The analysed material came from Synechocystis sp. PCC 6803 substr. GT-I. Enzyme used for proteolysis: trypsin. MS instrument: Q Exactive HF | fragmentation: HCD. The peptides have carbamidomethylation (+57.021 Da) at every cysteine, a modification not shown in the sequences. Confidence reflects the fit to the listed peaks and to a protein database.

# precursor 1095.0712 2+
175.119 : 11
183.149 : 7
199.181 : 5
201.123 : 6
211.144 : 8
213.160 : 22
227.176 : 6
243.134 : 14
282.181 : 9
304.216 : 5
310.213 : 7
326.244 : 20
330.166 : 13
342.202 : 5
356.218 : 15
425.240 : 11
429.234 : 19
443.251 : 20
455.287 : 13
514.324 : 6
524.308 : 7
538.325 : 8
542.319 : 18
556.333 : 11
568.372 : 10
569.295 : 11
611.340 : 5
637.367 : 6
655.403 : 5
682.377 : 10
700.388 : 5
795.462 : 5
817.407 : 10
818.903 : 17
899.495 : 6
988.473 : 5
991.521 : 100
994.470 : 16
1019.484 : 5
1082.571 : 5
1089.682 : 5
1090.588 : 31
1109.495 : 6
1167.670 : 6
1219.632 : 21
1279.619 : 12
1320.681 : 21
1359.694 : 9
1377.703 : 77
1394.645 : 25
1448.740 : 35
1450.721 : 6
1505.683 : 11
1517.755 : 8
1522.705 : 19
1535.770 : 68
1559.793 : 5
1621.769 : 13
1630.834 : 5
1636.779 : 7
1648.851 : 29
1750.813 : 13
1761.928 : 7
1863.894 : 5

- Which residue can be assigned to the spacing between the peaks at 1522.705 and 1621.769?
  Observed difference: 99.064. Matching residue: valine (V). Residue mass: 99.068.

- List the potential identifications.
  LVLIEVQN[Deamidated]GEYLGEDDIIR
Confidence in the match: confident, 99%

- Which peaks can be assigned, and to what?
  y1 175.119, b2 213.160, b3 326.244, b5 568.372, y7 817.407, y11 1279.619, y12 1394.645, y13-NH3 1505.683, y13 1522.705, y14 1621.769, y15 1750.813, y16 1863.894

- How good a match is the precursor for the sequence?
  The calculated value is m/z 1095.0704, and the resulting error is +0.7 ppm.

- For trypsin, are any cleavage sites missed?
  Missed cleavages: none.